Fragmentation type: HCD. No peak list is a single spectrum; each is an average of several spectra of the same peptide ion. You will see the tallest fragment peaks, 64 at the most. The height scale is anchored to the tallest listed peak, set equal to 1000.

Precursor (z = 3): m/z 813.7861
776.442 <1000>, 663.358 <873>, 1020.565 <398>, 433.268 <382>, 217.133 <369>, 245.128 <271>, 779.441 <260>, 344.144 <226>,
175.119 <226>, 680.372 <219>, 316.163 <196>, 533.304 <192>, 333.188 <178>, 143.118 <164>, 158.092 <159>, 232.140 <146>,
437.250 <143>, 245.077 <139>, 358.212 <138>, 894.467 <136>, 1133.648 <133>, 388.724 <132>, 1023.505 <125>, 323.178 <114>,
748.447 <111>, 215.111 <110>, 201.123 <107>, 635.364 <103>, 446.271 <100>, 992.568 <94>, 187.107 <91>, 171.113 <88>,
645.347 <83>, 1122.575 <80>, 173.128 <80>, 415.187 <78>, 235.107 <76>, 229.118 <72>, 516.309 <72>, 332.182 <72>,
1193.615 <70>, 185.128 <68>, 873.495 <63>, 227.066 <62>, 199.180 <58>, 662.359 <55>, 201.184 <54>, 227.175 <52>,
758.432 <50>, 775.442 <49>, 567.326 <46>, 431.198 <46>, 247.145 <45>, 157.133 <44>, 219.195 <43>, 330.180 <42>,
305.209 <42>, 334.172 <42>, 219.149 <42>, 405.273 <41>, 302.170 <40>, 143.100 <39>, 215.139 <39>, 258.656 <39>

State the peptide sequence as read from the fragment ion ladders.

The uncharged mass of the precursor at m/z 813.7861 (3+) is 2438.336 Da.

y ladder, starting at 19.018 for water plus a proton, read from the C-terminus:
y1 175.119: +156.101 = R
y2 232.140: +57.021 = G
y3 333.188: +101.048 = T
y4 446.271: +113.083 = L/I
y5 533.304: +87.033 = S
y6 680.372: +147.068 = F
y7 779.441: +99.069 = V
y8 894.467: +115.026 = D
y9 1023.505: +129.038 = E
y10 1122.575: +99.070 = V
y11 1193.615: +71.040 = A
Whole peptide (MH+) minus the last y ion: 1245.73 = residues not identified by this step

Series: b; read from: N-terminus; start: a proton (1.007):
b1 433.268: +432.261 = Q with the terminal +304.21
b3 663.358: +230.090 = a gap that may be E + T, or M + V (this step gives no order)
b4 776.442: +113.084 = L/I
b5 873.495: +97.053 = P
b6 1020.565: +147.070 = F
b7 1133.648: +113.083 = L/I

The complement of y 1193.615 lies 113.09 from b 1133.648: L/I

Result: [iTRAQ8plex]-Q<230.090>LPFLLAVEDVFSLTGR, incomplete where a mass is shown. Any L could be I.

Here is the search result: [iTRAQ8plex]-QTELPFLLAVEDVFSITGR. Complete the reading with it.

- TE: calculated 230.090, observed 230.090
Calculated mass 2438.336 Da; observed 2438.336 Da.

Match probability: 0.99
Peak labels:
143.118 int. AV-CO
157.133 int. LA-CO
158.092 y1-NH3
171.113 int. AV
173.128 int. SI-CO
175.119 y1
185.128 int. LA
199.180 int. LL-CO
201.123 int. SI
215.111 y2-NH3
215.139 int. IT
217.133 int. PF-CO
219.149 int. VF-CO
227.066 int. ED-H2O
227.175 int. LL
229.118 int. VE
232.140 y2
235.107 int. FS
245.077 int. ED
245.128 int. PF
247.145 int. VF
302.170 int. SIT
305.209 tag ion
316.163 y3-NH3
333.188 y3
334.172 int. VFS
344.144 int. VED
358.212 int. LPF
405.273 a1
415.187 int. AVED
433.268 b1
446.271 y4
516.309 b2-H2O
533.304 y5
635.364 a3
645.347 b3-H2O
662.359 y6-H2O
663.358 b3
680.372 y6
748.447 a4
758.432 b4-H2O
776.442 b4
779.441 y7
873.495 b5
894.467 y8
992.568 a6
1020.565 b6
1023.505 y9
1122.575 y10
1133.648 b7
1193.615 y11